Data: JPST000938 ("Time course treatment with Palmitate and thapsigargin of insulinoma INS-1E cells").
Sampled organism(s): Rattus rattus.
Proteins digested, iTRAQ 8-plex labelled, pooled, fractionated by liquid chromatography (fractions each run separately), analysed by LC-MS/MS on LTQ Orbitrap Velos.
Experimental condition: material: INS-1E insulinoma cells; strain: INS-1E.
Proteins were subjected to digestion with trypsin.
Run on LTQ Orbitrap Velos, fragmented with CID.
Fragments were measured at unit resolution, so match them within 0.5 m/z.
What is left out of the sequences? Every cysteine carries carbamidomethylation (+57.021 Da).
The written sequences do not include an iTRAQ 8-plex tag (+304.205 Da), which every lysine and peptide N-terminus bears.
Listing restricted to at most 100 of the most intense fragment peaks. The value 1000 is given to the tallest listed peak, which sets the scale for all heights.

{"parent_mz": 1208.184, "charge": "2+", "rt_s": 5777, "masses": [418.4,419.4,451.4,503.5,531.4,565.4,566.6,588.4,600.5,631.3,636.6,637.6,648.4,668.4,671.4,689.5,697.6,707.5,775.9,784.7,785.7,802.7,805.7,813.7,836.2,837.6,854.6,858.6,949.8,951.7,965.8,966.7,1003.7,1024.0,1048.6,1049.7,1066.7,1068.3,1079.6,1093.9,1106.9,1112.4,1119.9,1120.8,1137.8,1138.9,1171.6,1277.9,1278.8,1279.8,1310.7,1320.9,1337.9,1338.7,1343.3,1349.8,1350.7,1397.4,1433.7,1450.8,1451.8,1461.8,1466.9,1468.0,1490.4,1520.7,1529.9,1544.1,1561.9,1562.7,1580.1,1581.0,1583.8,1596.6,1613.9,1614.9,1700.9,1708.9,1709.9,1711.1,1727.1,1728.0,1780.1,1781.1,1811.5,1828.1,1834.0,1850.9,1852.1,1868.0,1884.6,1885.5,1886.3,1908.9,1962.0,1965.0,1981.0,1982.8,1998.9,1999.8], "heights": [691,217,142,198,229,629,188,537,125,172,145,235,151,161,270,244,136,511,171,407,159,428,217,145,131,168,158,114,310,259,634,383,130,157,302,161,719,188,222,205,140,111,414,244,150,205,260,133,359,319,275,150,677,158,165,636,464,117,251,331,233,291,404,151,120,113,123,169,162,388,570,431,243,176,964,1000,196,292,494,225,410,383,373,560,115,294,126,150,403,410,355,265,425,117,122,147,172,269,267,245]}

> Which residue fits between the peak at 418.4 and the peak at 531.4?
The residue matching the gap of 113.0 is leucine or isoleucine (L/I), residue mass 113.1.

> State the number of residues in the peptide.
18 amino acid residues.

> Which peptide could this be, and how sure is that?
LLGTIYTAAEEIEAAGGK
Confidence: almost certain

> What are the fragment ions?
451.4  y1+
565.4  y3+
636.6  y4+
707.5  y5+
949.8  y7+
1278.8  y10+
1349.8  y11+
1450.8  y12+
1613.9  y13+
1727.1  y14+
1828.1  y15+
418.4  b1+
531.4  b2+
588.4  b3+
689.5  b4+
802.7  b5+
965.8  b6+
1066.7  b7+
1137.8  b8+
1337.9  b10+
1466.9  b11+
1580.1  b12+
1780.1  b14+
1965.0  b17+
671.4  b4-H2O+
784.7  b5-H2O+
1048.6  b7-H2O+
1119.9  b8-H2O+
1561.9  b12-H2O+
503.5  a2+
1708.9  b13+ or y14-H2O+
419.4  b1+ iso1
785.7  b5-H2O+ iso1
966.7  b6+ iso1
1049.7  b7-H2O+ iso1
1120.8  b8-H2O+ iso1
1279.8  y10+ iso1
1338.7  b10+ iso1
1350.7  y11+ iso1
1451.8  y12+ iso1
1468.0  b11+ iso1
1581.0  b12+ iso1
1614.9  y13+ iso1
1728.0  y14+ iso1

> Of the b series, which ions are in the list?
b1, b2, b3, b4, b5, b6, b7, b8, b10, b11, b12, b14 and b17.

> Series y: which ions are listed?
y1, y3, y4, y5, y7, y10, y11, y12, y13, y14 and y15.

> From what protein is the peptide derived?
Hydroxysteroid dehydrogenase-like protein 2 (Hsdl2, Q4V8F9, Rattus norvegicus), residues 50 to 67.